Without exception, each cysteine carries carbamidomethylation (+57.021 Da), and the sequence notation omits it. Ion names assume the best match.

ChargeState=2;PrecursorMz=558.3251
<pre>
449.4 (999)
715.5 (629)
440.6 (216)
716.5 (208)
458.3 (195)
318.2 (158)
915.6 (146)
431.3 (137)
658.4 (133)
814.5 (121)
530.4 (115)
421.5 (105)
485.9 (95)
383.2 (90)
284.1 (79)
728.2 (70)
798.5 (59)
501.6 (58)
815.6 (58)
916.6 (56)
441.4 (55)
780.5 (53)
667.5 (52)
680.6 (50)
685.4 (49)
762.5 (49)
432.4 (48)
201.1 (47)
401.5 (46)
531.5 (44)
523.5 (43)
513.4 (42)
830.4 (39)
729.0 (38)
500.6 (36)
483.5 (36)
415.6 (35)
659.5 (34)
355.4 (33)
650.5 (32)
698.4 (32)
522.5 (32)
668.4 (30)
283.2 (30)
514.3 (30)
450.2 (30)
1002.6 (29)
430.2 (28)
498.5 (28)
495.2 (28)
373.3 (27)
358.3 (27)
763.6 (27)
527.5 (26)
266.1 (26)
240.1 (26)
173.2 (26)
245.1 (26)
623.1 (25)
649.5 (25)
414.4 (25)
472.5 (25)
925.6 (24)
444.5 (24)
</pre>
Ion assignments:
- y3+ +GNK, 318.2
- y4+ +I, 431.3
- y5+ +V, 530.4
- y6+ +Q, 658.4
- y7+ +G, 715.5
- y8+ +V, 814.5
- y9+ +T, 915.6
- y10+ +S, 1002.6
- b2+ +LS, 201.1
- b5+ +TVG, 458.3
- b7+ +QV, 685.4
- b8+ +I, 798.5
- y4-NH3+, 414.4
- y5-NH3+, 513.4
- y7-NH3+, 698.4
- y9-H2O++, 449.4
- b3-H2O+, 284.1
- b4-H2O+, 383.2
- b8-H2O+, 780.5
- a2+, 173.2
- a4+, 373.3
- y4+ isotope, 432.4
- y5+ isotope, 531.5
- y6+ isotope, 659.5
- y7+ isotope, 716.5
- y8+ isotope, 815.6
- y9+ isotope, 916.6
Sequence: LSTVGQVIGNK
Estimated confidence: confident, 99%
Lower-ranked matches: none in contention
Modified residues: none
Calculated monoisotopic mass: 1114.6346 Da
Backbone bonds with an ion: 8 of 10
From protein: DUF1410 domain-containing protein (mhp446, Q600K9)
Organism: Mesomycoplasma hyopneumoniae
Peptide ends: one end was not made by the enzyme
Stretches of unproven order: G9-K11

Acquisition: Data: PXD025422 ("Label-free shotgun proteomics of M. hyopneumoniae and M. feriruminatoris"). Organisms in this study: Mesomycoplasma hyopneumoniae 232 and Mycoplasma feriruminatoris. Whole-proteome label-free shotgun comparison of a slow-growing mycoplasma (M. hyopneumoniae) and a fast-growing one (M. feriruminatoris) to study proteome features linked to growth rate. Cells of each species were grown in their own medium, lysed with urea or SDS buffer, with two biological replicates per condition and species. Experimental condition: strain: 232; material: cells; medium: Hayflick medium without glucose with 0.5% sodium pyruvate; time: 48 h growth. The digesting enzyme was trypsin. Instrument and fragmentation method: LTQ Orbitrap Velos, CID. Low-resolution MS/MS; allow 0.5 m/z on fragment masses.